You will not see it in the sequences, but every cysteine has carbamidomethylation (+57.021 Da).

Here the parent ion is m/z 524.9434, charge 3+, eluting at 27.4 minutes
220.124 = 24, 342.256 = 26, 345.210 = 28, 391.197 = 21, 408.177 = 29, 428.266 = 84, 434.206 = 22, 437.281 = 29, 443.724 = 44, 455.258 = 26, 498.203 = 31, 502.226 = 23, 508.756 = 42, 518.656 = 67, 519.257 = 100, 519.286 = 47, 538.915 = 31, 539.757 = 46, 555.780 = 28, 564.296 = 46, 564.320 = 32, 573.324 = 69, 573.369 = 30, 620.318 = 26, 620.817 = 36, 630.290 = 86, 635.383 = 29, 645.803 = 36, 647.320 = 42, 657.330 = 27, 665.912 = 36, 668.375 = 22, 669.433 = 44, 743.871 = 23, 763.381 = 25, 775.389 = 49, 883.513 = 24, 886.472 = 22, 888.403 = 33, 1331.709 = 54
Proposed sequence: ELWKLQQQQESR [90%]
Modified residues: none | Elemental formula: C68H109N21O22 | Calculated mass: 1571.8056 Da | Error: +1.8 ppm | Matched intensity: 31% | Bonds covered: 4 of 11 | Neutral mass: 1571.808 Da
Explained peaks:
220.124 = 24 [?], 342.256 = 26 [?], 345.210 = 28 [?], 391.197 = 21 [y3], 408.177 = 29 [?], 428.266 = 84 [internal-LWK], 434.206 = 22 [?], 437.281 = 29 [?], 443.724 = 44 [?], 455.258 = 26 [?], 498.203 = 31 [?], 502.226 = 23 [y4-NH3], 508.756 = 42 [y8++], 518.656 = 67 [?], 519.257 = 100 [y4], 519.286 = 47 [?], 538.915 = 31 [?], 539.757 = 46 [?], 555.780 = 28 [?], 564.296 = 46 [y9-NH3++], 564.320 = 32 [?], 573.324 = 69 [?], 573.369 = 30 [?], 620.318 = 26 [?], 620.817 = 36 [?], 630.290 = 86 [y5-NH3], 635.383 = 29 [?], 645.803 = 36 [?], 647.320 = 42 [y5], 657.330 = 27 [y10-NH3++], 665.912 = 36 [?], 668.375 = 22 [?], 669.433 = 44 [?], 743.871 = 23 [?], 763.381 = 25 [?], 775.389 = 49 [?], 883.513 = 24 [?], 886.472 = 22 [?], 888.403 = 33 [?], 1331.709 = 54 [?]

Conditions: The sample was taken from Arabidopsis thaliana. Conditions of this sample: material: seedlings; time: 10 days; extract: anti-GFP immunoprecipitation. The proteins had been digested by trypsin. Spectra were recorded on timsTOF Pro using CID fragmentation.